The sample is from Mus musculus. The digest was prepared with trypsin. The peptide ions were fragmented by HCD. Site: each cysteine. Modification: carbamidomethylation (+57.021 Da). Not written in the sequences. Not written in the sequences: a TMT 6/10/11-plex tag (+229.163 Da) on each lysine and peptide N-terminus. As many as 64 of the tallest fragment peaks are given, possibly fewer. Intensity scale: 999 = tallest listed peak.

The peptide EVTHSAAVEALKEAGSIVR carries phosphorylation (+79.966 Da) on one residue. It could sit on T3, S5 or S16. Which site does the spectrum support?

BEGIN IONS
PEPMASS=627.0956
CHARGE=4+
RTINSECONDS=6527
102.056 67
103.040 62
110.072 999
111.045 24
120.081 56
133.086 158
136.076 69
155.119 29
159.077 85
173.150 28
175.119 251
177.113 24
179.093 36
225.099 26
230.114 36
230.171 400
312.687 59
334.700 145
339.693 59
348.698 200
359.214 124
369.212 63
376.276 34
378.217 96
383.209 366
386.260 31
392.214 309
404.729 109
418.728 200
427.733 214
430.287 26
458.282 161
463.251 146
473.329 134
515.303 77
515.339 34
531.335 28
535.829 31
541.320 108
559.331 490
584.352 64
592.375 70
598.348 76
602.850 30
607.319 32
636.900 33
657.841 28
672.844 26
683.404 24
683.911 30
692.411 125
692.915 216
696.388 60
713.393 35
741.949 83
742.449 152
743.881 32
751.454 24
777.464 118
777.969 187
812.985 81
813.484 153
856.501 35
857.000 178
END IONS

There is a fit between b5^2 at 392.214, b6^2 at 427.733 and b7^2 at 463.251 and S16, and none between b5^2 at 392.214, b6^2 at 427.733 and b7^2 at 463.251 and S5. Compatible with b5^2 at 392.214, b6^2 at 427.733 and b3 at 559.331: S16. Not compatible: T3. Site = S16; peptide = EVTHSAAVEALKEAGS(+79.97)IVR.

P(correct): 0.99
Ions assigned: imm. E (102.056); imm. H (110.072); internal SA (159.077); y1 (175.119); internal HS (225.099); internal SAA (230.114); cleaved tag (230.171); b4-H2O^2 (339.693); b4^2 (348.698); b1 (359.214); b5-H2O^2 (383.209); b5^2 (392.214); b6-H2O^2 (418.728); b6^2 (427.733); a2 (430.287); b2 (458.282); b7^2 (463.251); a3 (531.335); y8-H3PO4^2 (535.829); b3-H2O (541.320); b3 (559.331); y6-H3PO4 (584.352); y9-H3PO4^2 (592.375); y11-H3PO4^2 (692.411); b4 (696.388); y7-H3PO4 (713.393); y12-H3PO4^2 (741.949); y13-H3PO4^2 (777.464); y13-H3PO4^2 isotope (777.969); y14-H3PO4^2 (812.985); y14-H3PO4^2 isotope (813.484); y15-H3PO4^2 (856.501)